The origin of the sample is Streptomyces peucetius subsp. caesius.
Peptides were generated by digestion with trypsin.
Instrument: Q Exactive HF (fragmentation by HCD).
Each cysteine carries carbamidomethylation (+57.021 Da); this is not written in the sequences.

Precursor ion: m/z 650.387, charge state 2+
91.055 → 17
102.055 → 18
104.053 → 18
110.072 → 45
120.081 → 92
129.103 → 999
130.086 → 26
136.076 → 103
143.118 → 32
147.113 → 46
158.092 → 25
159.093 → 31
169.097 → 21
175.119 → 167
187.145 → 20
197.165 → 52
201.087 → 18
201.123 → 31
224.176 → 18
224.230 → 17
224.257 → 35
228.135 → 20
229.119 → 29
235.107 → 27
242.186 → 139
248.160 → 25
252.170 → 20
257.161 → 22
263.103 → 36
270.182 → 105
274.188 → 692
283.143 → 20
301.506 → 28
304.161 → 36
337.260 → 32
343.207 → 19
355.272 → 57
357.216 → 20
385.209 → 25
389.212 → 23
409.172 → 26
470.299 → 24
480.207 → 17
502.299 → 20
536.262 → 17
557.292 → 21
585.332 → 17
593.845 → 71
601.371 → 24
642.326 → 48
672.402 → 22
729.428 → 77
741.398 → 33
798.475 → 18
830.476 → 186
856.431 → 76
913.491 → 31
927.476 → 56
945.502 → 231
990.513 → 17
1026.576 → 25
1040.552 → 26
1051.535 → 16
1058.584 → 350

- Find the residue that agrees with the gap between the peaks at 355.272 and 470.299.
  The spacing of 115.027 matches aspartate (D), whose residue mass is 115.027.

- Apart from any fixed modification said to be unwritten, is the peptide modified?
  Modifications to report: none.

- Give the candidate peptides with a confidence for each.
  IKLDTGAVIDVR
Certainty: high
Also possible: none

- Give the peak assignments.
  y1-17: 158.092
y1: 175.119
LD-28 internal: 201.123
b2-18: 224.176
GAV internal: 228.135
LD internal: 229.119
b2: 242.186
y2-17: 257.161
y2: 274.188
b3-18: 337.260
b3: 355.272
KLD internal: 357.216
y3: 389.212
b4: 470.299
y4: 502.299
y11-17^2: 585.332
y11^2: 593.845
y5: 601.371
y6: 672.402
y7: 729.428
b8: 798.475
y8: 830.476
y9: 945.502
b10: 1026.576
y10: 1058.584

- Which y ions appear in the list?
  y1, y2, y3, y4, y5, y6, y7, y8, y9, y10 and y11.